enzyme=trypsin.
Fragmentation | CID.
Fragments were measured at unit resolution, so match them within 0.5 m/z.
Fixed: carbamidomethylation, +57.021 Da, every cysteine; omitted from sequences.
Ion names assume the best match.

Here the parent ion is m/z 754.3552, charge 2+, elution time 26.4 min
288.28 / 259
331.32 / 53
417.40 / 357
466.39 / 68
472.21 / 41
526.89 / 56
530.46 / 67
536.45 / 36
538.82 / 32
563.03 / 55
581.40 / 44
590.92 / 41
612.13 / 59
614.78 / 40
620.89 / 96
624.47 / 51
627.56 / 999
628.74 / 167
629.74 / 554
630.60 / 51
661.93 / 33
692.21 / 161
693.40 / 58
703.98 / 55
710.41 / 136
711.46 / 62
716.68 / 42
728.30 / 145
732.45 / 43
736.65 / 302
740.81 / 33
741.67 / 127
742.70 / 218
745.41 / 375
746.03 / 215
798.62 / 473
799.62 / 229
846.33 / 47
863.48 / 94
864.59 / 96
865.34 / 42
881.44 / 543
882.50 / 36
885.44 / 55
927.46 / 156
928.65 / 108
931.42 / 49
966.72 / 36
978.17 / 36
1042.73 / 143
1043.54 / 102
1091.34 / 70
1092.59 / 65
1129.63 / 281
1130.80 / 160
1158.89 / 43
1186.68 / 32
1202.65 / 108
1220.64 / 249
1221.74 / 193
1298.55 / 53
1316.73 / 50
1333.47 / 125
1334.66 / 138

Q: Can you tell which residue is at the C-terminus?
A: R, arginine.

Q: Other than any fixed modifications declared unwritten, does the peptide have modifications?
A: No.

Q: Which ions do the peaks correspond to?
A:
y2	288.28
y3	417.40
y4	530.46
y5	627.56
y6	741.67
y7	798.62
y8	927.46
y9	1042.73
y10	1129.63
y11^2+	629.74
b4	466.39
b5	581.40
b6	710.41
b8	881.44
b11	1220.64
b6-H2O	692.21
b8-H2O	863.48
b11-H2O	1202.65
b12-NH3	1316.73
parent-H2O^2+	745.41
y5 13C	628.74
b6 13C	711.46
y7 13C	799.62
b8 13C	882.50
y8 13C	928.65
y9 13C	1043.54
y10 13C	1130.80
b11 13C	1221.74

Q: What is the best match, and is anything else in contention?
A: SYQSDEGNPLELR
Chance of being right: 0.99

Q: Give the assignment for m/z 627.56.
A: Identity of m/z 627.56: y5 - the last 5 residues (PLELR), charge 1+.